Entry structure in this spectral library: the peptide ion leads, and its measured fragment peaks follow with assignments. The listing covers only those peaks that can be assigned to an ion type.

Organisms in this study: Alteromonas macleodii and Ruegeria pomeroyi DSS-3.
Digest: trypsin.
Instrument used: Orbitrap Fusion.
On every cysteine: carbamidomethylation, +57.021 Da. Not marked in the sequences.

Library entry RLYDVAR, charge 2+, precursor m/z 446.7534
157.11:112 y1-H2O
158.09:283 y1-NH3
175.12:999 y1
229.13:138 y2-NH3
253.17:77 b2-NH3
345.22:658 y3
350.69:80 b6-H2O^2
438.24:399 parent-NH3^2
531.26:251 b4-NH3
548.28:872 b4
623.31:193 y5
647.35:224 b5
690.39:111 a6
718.38:155 b6
736.40:232 y6
Match confidence: firm

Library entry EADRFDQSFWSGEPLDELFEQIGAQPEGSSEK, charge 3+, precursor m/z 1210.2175
159.09:106 imm. W
277.12:58 internal-FE
326.17:227 internal-PLD
363.19:89 y3
455.22:256 internal-EPLD
507.24:214 y5
568.30:104 internal-PLDEL
715.34:85 y7-H2O
733.34:999 y7
843.38:57 y8-H2O
844.37:193 b7-H2O
861.40:107 y8
862.37:86 b7
932.43:155 y9
949.40:60 b8
989.46:778 y10
1096.47:196 b9
1102.54:233 y11
1213.57:99 y12-NH3
1230.60:114 y12
1254.56:69 a10
1282.56:199 b10
1341.62:64 y13-H2O
1359.65:146 y13
1369.58:96 b11
1426.61:73 b12
1506.69:113 y14
1527.65:83 a13
1538.64:83 b13-NH3
1555.65:482 b13
2009.87:58 b17
Match confidence: firm

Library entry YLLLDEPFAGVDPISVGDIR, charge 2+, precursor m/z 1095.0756
175.12:116 y1
199.18:81 internal-LL-CO
217.13:66 internal-PF-CO
227.18:89 internal-LL
229.12:55 internal-LD
245.08:73 internal-DE
245.13:65 internal-PF
249.16:328 a2
277.15:631 b2
288.20:712 y2
316.17:71 internal-PFA
342.20:111 internal-LLD
358.16:70 internal-LDE
390.24:285 b3
460.25:116 y4
471.24:51 internal-LLDE
587.28:85 internal-PFAGVD
646.35:135 y6
721.89:41 y14^2
856.49:999 y8
971.51:169 y9
1070.58:46 y10
1127.60:300 y11
1198.64:124 y12
1345.71:74 y13
1442.76:673 y14
1553.80:44 y15-H2O
1571.81:86 y15
1572.80:96 y15 13C
1686.84:137 y16
1799.92:57 y17
Match confidence: firm

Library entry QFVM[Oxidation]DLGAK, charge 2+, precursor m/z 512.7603
200.14:141 y2-H2O
218.15:264 y2
248.14:369 a2
258.12:428 b2-H2O
263.07:204 internal-M[Oxidation]D
275.17:696 y3
286.14:113 internal-DLG
357.19:168 b3-H2O
358.17:250 b3-NH3
362.14:195 internal-VM[Oxidation]D
388.25:999 y4
503.28:597 y5
503.75:573 parent-H2O^2
586.32:619 y6-CH4SO
619.25:338 b5-H2O
620.24:117 b5-NH3
650.32:823 y6
685.39:623 y7-CH4SO
732.36:112 y7-NH3
749.38:495 y7
789.36:200 b7-H2O
832.46:110 y8-CH4SO
Match confidence: firm

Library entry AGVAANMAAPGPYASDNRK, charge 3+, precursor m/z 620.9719
228.13:482 b3
257.12:171 internal-AAN
299.17:193 b4
317.13:333 internal-ANM
388.16:171 internal-AANM
417.26:363 y3
475.74:336 y8^2
504.25:170 y9^2
552.78:962 y10^2
588.29:232 y11^2
619.32:227 y5
690.35:292 y6
1007.49:247 y9
1104.54:999 y10
1175.58:199 y11
Match confidence: firm